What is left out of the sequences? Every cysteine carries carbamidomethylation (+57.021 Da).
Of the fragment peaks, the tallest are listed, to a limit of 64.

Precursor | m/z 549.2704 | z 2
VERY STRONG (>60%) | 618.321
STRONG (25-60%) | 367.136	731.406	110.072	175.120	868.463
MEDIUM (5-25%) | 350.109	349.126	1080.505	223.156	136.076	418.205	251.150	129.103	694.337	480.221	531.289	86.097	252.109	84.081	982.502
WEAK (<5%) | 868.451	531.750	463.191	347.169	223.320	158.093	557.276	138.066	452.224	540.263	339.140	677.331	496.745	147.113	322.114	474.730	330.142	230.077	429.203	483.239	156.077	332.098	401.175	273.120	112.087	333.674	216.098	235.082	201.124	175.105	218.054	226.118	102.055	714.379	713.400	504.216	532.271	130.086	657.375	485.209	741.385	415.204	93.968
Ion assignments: 175.120 (y1), 347.169 (y3), 418.205 (y4), 531.289 (y5), 618.321 (y6), 731.406 (y7), 868.463 (y8), 982.502 (y9), 230.077 (b2), 367.136 (b3), 480.221 (b4), 158.093 (y1-NH3), 273.120 (y2-NH3), 330.142 (y3-NH3), 401.175 (y4-NH3), 713.400 (y7-H2O), 714.379 (y7-NH3), 349.126 (b3-H2O), 350.109 (b3-NH3), 463.191 (b4-NH3), 339.140 (a3), 452.224 (a4), 540.263 (precursor-H2O^2), 201.124 (IS internal), 223.156 (HI-CO internal), 251.150 (HI internal), 252.109 (NH internal), 86.097 (Imm-L/I), 110.072 (Imm-H), 112.087 (Imm-R-NH3)
Best candidate: DNHISLAGDR
Reliability: 99%
Mods: none | Calculated monoisotopic mass: 1096.5261 Da | Error: +0.1 ppm | Intensity explained: 81% | Bonds covered: 8 of 9 | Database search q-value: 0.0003 | Precursor neutral mass: 1096.526 Da | Residues the ladder does not order: G8-D9

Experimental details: The sample is from Verticillium dahliae JR2. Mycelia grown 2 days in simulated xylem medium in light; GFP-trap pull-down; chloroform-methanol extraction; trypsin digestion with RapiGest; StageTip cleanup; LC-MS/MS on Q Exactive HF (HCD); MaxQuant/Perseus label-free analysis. The sample: strain: JR2; material: mycelium; medium: simulated xylem medium; time: 2 days; extract: GFP pull-down eluate. Proteolysis was carried out with trypsin. Note that the instrument was Q Exactive HF. Fragment peaks have been charge-reduced to 1+ wherever their charge could be determined.